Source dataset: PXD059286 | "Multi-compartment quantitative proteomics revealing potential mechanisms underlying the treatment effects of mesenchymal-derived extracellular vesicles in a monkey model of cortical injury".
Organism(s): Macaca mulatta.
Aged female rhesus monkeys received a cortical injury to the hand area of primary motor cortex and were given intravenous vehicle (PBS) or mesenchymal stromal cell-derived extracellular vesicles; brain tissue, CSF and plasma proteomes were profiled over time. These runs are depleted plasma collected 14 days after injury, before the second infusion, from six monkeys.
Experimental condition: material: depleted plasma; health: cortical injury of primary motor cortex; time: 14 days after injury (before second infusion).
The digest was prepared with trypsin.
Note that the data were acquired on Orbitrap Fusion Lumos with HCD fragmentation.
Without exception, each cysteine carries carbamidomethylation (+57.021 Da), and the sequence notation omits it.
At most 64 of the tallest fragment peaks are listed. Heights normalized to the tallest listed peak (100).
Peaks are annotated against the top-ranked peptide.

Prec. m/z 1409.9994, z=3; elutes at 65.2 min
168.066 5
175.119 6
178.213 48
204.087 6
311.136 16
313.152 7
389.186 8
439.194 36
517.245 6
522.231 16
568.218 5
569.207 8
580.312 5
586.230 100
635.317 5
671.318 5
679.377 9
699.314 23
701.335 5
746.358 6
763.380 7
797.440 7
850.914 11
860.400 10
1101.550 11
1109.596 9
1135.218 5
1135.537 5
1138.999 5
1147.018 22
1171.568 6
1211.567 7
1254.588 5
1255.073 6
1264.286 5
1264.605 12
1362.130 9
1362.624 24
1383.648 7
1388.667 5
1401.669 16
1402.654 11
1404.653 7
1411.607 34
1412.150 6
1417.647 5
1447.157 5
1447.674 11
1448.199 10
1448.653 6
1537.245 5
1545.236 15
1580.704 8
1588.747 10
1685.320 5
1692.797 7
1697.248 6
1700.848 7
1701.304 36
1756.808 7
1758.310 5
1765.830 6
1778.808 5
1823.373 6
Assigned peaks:
y1	175.119
y5	746.358
y6	860.400
y8	1101.550
y9	1264.605
y10	1401.669
y10^2	701.335
y13	1700.848
y13^2	850.914
y18^2	1147.018
y20^2	1254.588
y22^2	1362.130
y24^2	1447.157
y26^2	1545.236
y27^2	1588.747
y29^2	1701.304
b3	311.136
b4	439.194
b5	586.230
b6	699.314
y10-18	1383.648
y23-18^2	1402.654
y29-17^2	1692.797
y30-17^2	1756.808
b5-64	522.231
b5-18	568.218
b5-17	569.207
b6-64	635.317
b7-64	763.380
b13-18	1388.667
a6	671.318
int PQS	313.152
int QM(ox)I	389.186
int QQM(ox)I	517.245
int PQSPVA	580.312
y22^2 iso1	1362.624
First choice: (pyro)-QAQQM(ox)IQPQSPVAVSQSKPGCYDNGKHYQINQQWER (secure)
PTMs: cyclisation to pyroglutamate on the N-terminus and oxidation on M5 | Elemental formula: C181H275N55O59S2 | Bond coverage: 18 of 35 | Protein: Fibronectin (FN1, G7N8U7) | Location: 32-67 | Observed mass: 4226.976 Da | Order taken from the database: Q1-Q3, P8-Q9, P11-V12, A13-V14, S15-Q16, S17-K18, P19-D23, N24-K26, Q29-I30, Q32-E35